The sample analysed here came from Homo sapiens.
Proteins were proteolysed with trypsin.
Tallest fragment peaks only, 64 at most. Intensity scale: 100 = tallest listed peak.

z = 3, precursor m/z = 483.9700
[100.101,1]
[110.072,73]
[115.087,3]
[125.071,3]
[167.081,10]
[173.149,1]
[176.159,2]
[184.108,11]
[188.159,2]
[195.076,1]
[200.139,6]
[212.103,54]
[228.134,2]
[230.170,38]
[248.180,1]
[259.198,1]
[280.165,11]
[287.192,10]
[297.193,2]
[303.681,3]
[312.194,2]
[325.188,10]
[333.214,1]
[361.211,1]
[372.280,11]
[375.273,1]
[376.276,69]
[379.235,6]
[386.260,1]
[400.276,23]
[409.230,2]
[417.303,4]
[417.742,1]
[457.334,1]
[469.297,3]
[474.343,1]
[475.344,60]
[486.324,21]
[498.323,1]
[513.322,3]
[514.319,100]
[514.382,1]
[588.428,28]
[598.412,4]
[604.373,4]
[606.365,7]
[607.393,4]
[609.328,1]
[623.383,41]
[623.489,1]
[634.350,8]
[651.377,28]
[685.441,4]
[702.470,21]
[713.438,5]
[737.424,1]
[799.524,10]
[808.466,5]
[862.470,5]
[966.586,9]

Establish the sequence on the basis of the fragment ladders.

Charge 3+ and m/z 483.9700 put the neutral mass of the precursor at 1448.888 Da.

The y series is read from the C-terminus and starts from water plus a proton (19.018):
y1 376.276: +357.258 = K(+229.16)
y2 475.344: +99.068 = V
y3 588.428: +113.084 = L/I
y4 702.470: +114.042 = N
y5 799.524: +97.054 = P
From the last y ion to the whole peptide (MH+): 650.37 = an open gap

Reading from the N-terminal end, the b series starts at a proton (1.007):
b1 287.192: +286.185 = G with the terminal +229.16
b2 400.276: +113.084 = L/I
b3 514.319: +114.043 = N
b4 651.377: +137.058 = H
b6 862.470: +211.093 = a gap consistent with N + P
Taking water and the last b ion from MH+ leaves 569.41 = an open gap

This spectrum was matched to [TMT6plex]-GLNHPNIVK[TMT6plex], which has a computed mass of 1448.887 Da. The mass differences alone cannot distinguish L from I.

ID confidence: high
Peak labels:
ion	m/z
b3+	514.319
imm H	110.072
y1+	376.276
y2+	475.344
internal-PN	212.103
a4+	623.383
cleaved tag	230.170
b4+	651.377
y3+	588.428
b2+	400.276
y4+	702.470
a3+	486.324
internal-PN-CO	184.108
a2+	372.280
internal-PNI	325.188
y5+	799.524
b1+	287.192
b4-NH3+	634.350
internal-LN-CO	200.139
b6+	862.470
y4-NH3+	685.441
internal-LN	228.134
a1+	259.198
y2-H2O+	457.334